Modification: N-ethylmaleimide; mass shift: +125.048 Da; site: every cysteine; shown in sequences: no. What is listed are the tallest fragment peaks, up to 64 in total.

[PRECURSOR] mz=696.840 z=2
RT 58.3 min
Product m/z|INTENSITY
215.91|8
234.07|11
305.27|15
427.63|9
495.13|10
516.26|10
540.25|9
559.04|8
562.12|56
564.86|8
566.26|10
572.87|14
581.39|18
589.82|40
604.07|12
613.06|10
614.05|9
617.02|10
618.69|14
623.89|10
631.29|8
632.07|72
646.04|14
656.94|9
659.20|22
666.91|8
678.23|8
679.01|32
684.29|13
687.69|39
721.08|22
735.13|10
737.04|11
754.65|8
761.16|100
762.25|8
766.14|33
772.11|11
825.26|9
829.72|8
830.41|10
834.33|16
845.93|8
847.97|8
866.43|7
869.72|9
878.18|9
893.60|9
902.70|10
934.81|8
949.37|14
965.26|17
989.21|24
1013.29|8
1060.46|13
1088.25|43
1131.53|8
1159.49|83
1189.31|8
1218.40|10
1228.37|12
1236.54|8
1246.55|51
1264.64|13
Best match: RVGWFDCVASK, secure
Mods: only the fixed ones | Molecular formula: C63H93N17O17S | Backbone bonds with an ion: 7 of 10 | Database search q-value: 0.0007 | Measured neutral mass: 1391.665 Da
Fragment annotation:
  234.07 y2+
  632.07 y5+
  1236.54 y10+
  618.69 y10++
  646.04 b5+
  761.16 b6+
  989.21 b7+
  495.13 b7++
  1088.25 b8+
  1159.49 b9+
  1246.55 b10+
  215.91 y2-H2O+
  1228.37 b10-H2O+
  1131.53 a9+
  1218.40 y10-H2O+ or a10+
  687.69 precursor-H2O++
  762.25 b6+ isotope

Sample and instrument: The enzyme used for digestion was trypsin. Instrument: Orbitrap Fusion Lumos (fragmentation by CID). Fragment masses are of low resolution, good to about 0.5 m/z.